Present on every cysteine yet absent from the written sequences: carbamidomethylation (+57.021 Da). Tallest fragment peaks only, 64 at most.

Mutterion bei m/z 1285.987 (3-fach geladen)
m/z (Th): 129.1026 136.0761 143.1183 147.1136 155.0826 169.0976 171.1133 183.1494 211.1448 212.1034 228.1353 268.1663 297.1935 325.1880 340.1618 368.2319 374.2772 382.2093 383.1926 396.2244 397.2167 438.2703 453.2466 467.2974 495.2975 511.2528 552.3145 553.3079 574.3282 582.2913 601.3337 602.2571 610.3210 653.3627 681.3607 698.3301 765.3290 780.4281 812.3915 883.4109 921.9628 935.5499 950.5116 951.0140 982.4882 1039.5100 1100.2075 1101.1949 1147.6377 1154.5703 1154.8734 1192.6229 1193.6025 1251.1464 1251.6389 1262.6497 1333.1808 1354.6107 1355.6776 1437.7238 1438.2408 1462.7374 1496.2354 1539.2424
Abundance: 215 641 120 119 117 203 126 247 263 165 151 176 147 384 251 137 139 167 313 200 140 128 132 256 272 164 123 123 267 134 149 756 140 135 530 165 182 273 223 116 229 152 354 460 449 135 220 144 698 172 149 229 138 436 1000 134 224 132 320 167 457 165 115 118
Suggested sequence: VAGGPLGEVSDPIYPGGQFDPLNLAEDPDTFAELKVK
Match confidence: 90%
Could also be: n/a
Mods: none; Formula: C175H267N41O57; Calculated monoisotopic mass: 3854.9255 Da; Explained intensity: 65%; Precursor neutral mass: 3854.939 Da; Order not fixed by the main ion series: V1-A2, G4-P5, S10-D11, P12-I13, P15-D20, P21-L24, A25-E26, P28-D29, T30-L34, K35-V36
Peak assignments: y1 = 147.1136, y3 = 374.2772, y8 = 935.5499, y10 = 1147.6377, y10++ = 574.3282, y11 = 1262.6497, y13 = 1462.7374, y17++ = 950.5116, y23++ = 1251.1464, y26++ = 1437.7238, b2 = 171.1133, b3 = 228.1353, b5 = 382.2093, b6 = 495.2975, b7 = 552.3145, b8 = 681.3607, b9 = 780.4281, b11 = 982.4882, b13 = 1192.6229, b14 = 1355.6776, y1-H2O = 129.1026, y22-H2O++ = 1193.6025, a2 = 143.1183, a6 = 467.2974, a8 = 653.3627, int. GGP = 212.1034, int. GPL = 268.1663, int. PLN = 325.1880, int. PGGQ = 340.1618, int. PLNL = 438.2703, int. PGGQFD = 602.2571, imm. Y = 136.0761, y17++ isotope = 951.0140, y23++ isotope = 1251.6389

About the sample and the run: The sample under study is from Marchantia polymorpha. Peptides were generated by digestion with trypsin. Instrument = Q Exactive; fragmentation = HCD.